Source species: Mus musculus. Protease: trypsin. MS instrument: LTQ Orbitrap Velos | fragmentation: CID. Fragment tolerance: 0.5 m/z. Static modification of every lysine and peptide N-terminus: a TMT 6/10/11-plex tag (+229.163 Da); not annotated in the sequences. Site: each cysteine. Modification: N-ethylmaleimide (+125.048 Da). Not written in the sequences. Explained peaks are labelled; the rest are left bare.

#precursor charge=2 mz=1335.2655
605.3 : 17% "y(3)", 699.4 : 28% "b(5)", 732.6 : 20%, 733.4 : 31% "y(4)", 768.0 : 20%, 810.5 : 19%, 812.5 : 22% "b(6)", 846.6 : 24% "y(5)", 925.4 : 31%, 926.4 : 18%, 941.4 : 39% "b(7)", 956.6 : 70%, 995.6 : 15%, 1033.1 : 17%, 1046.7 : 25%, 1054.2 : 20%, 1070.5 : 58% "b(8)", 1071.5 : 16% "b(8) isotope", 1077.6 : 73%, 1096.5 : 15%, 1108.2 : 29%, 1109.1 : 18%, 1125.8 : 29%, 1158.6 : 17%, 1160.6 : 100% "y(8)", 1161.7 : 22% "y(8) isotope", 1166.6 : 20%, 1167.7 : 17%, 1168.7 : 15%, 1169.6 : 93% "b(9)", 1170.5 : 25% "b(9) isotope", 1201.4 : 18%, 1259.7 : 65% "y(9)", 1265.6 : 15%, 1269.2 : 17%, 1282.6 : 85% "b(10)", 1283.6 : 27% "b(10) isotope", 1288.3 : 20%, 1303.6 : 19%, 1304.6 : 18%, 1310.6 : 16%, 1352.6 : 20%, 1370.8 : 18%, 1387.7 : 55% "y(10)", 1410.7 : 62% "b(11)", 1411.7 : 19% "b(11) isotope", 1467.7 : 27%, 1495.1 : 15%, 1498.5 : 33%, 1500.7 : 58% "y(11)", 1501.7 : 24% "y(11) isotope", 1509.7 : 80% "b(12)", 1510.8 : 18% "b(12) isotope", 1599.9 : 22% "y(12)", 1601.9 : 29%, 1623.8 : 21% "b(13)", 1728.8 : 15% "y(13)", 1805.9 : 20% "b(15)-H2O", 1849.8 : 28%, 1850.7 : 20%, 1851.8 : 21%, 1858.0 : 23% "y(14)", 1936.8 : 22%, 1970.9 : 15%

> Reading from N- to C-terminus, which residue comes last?
The residue is lysine (K).

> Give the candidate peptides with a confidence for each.
* PTAAELEEVLQVNSLIQTQK (high)

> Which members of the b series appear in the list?
b5, b6, b7, b8, b9, b10, b11, b12 and b13.

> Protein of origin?
Extended synaptotagmin-1 (Esyt1, Q3U7R1), residues 759 to 778.

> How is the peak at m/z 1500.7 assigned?
m/z 1500.7: y(11), the last 11 residues (LQVNSLIQTQK), charge 1+.

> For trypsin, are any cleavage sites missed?
Zero missed sites.